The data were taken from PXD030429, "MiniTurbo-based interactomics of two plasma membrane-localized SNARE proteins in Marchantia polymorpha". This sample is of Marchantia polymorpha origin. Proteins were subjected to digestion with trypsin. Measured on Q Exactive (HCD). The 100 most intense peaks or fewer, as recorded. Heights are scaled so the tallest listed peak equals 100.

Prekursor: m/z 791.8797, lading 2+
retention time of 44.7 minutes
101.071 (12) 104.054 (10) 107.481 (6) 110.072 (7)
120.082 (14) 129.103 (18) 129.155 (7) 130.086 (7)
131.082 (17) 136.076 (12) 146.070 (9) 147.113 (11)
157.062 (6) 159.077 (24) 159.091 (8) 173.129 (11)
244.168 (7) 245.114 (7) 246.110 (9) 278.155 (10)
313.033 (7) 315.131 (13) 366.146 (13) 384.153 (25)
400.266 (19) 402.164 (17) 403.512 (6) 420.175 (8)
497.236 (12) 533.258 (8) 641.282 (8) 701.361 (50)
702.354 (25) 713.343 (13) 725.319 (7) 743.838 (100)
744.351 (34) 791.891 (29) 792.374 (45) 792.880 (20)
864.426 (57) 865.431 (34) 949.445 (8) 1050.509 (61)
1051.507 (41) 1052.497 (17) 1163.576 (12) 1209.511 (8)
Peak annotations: 147.113 y1 +K, 244.168 y2 +P, 400.266 y3 +R, 701.361 y6 +GED, 864.426 y7 +Y, 1050.509 y8 +W, 1163.576 y9 +I, 159.077 b2 +SA, 246.110 b3 +S, 420.175 b5 +SS, 533.258 b6 +I, 129.103 y1-H2O, 130.086 y1-NH3, 315.131 b4-H2O, 402.164 b5-H2O, 131.082 a2, 136.076 Y immonium, 159.091 W immonium, 865.431 y7 M+1, 1051.507 y8 M+1
Ranking:
* SASSSIWYGEDRPK 99%
Mods: none
Molecular formula: C69H103N19O24
Error: +1.6 ppm
Share of listed intensity explained: 48%
Bonds covered: 9 of 13
Observed mass: 1581.745 Da
Order taken from the database: S1-A2, G9-D11